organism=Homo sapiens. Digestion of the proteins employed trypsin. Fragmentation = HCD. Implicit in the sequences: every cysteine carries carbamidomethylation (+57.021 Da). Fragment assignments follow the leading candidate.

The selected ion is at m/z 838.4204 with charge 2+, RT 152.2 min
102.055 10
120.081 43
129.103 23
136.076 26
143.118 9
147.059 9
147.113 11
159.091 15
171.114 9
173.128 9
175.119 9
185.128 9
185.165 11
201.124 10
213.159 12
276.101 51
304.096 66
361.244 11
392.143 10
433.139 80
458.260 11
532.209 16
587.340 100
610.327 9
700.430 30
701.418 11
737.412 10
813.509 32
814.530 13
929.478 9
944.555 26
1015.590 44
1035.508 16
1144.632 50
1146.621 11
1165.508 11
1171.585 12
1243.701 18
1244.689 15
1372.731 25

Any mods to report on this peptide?
Yes, report carbamylation on the N-terminus.

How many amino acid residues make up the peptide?
Its length is 14 residues.

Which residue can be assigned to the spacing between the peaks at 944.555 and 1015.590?
The gap equals 71.035 and corresponds to alanine (A), which has a residue mass of 71.037.

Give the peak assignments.
mz,ion
102.06,imm. E
129.10,y1-H2O
147.06,a1
147.11,y1
276.10,a2
304.10,b2
361.24,y3
433.14,b3
532.21,b4
587.34,y5
700.43,y6
813.51,y7
944.56,y8
1015.59,y9
1144.63,y10
1243.70,y11
1372.73,y12

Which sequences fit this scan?
(+43.01)-MEEVEAMLLPETLK (99%)